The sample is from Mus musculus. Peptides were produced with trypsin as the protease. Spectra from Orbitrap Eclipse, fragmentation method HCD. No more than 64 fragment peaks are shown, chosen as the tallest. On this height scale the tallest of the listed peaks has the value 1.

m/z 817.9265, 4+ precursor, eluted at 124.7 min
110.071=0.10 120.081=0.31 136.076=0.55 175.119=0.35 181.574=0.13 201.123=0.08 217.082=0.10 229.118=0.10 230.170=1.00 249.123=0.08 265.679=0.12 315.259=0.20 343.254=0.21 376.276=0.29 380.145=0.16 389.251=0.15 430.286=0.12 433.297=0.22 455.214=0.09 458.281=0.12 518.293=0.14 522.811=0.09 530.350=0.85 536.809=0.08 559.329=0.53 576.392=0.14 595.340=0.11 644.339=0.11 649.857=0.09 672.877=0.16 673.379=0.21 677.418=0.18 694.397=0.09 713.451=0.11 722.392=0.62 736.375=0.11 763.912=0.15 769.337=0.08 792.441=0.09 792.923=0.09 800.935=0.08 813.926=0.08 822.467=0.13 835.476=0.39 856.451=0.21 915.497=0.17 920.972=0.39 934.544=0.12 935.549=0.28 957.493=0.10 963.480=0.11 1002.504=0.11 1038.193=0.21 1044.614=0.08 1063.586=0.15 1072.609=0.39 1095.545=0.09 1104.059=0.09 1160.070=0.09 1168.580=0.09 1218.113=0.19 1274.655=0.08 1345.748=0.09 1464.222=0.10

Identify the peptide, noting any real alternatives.
* [+229.1629]-ISEYIVEFEGNREEPGK[+229.1629]WEELTR	99%

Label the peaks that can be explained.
{"120.081": "Imm-F", "136.076": "Imm-Y", "175.119": "y(1)", "230.170": "cleaved tag", "315.259": "a(1)", "343.254": "b(1)", "380.145": "internal-SEY", "389.251": "y(3)", "430.286": "b(2)", "518.293": "y(4)", "559.329": "b(3)", "672.877": "y(9)^2", "673.379": "y(9)^2 iso1", "694.397": "a(4)", "722.392": "b(4)", "835.476": "b(5)", "934.544": "b(6)", "1002.504": "b(15)-18^2", "1063.586": "b(7)"}
Probably mixed in: [+229.1629]-VEHINLHPELDGQEYVVEFDFPGK[+229.1629], 4+, precursor 818.18. Ions: y(1) 376.276, y(2) 433.297, b(2) 458.281, y(3) 530.350, b(3) 595.340, y(4) 677.418, y(5) 792.441, b(5) 822.467, b(6) 935.549, b(7) 1072.609